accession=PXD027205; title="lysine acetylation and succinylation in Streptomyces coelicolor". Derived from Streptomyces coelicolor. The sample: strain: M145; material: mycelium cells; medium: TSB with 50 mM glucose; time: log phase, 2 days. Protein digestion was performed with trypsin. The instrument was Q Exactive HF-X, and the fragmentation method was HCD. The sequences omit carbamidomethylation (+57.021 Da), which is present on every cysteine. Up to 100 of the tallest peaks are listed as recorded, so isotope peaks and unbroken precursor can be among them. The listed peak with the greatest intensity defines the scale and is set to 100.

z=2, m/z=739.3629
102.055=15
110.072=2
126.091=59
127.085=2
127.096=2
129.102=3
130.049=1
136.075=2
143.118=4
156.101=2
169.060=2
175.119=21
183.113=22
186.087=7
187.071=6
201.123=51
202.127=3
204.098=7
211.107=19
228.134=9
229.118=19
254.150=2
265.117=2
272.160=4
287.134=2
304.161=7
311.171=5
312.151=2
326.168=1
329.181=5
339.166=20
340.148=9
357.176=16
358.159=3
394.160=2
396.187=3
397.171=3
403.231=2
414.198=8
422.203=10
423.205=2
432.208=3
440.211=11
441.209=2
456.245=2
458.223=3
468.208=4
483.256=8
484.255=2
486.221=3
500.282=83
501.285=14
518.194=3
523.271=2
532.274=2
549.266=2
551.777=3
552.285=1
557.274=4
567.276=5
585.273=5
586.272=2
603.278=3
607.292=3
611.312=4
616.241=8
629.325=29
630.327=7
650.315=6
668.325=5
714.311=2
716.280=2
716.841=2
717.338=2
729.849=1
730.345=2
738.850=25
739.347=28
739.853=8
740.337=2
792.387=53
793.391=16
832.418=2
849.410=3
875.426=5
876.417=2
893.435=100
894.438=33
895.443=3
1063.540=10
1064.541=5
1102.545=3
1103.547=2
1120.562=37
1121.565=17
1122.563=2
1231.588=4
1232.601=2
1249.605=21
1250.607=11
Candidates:
- EVEGK(+42.01)TYEPVER: 99%
Mass error: +1.1 ppm | Intensity explained: 79% | Organism: Streptomyces coelicolor | Observed mass: 1476.711 Da
Assigned peaks:
  893.435 y7
  500.282 y4
  126.091 immonium K(ac)-NH3
  792.387 y6
  201.123 a2
  1120.562 y9
  894.438 y7 iso1
  629.325 y5
  1249.605 y10
  175.119 y1
  339.166 int. EGK(+42.01)-H2O
  229.118 b2
  211.107 b2-H2O
  1121.565 y9 iso1
  793.391 y6 iso1
  357.176 int. EGK(+42.01)
  102.055 a1
  501.285 y4 iso1
  1250.607 y10 iso1
  1063.540 y8
  228.134 int. GK(+42.01)
  340.148 b3-H2O
  483.256 y4-NH3
  630.327 y5 iso1
  304.161 y2
  187.071 int. EG
  668.325 b6-H2O
  329.181 int. GK(+42.01)T
  311.171 int. GK(+42.01)T-H2O
  875.426 y7-H2O
  1064.541 y8 iso1
  567.276 b5-H2O
  611.312 y5-H2O
  1231.588 y10-H2O
  272.160 int. K(+42.01)T
  143.118 immonium K(ac)
  202.127 a2 iso1
  551.777 y9-H2O(2+)
  358.159 b3
  397.171 b4-H2O
  458.223 int. EGK(+42.01)T
  1102.545 y9-H2O
  895.443 y7 iso2
  1232.601 y10-H2O iso1
  127.096 immonium K(ac)-NH3 iso1
  169.060 int. EG-H2O
  254.150 int. K(+42.01)T-H2O
  532.274 y8(2+)
  287.134 y2-NH3
  394.160 int. TYE
  403.231 y3
  265.117 int. TY
  136.075 immonium Y
  523.271 y8-H2O(2+)
  484.255 y4-NH3 iso1
  1103.547 y9-H2O iso1
  1122.563 y9 iso2
  456.245 int. VEGK(+42.01)
  326.168 int. EPV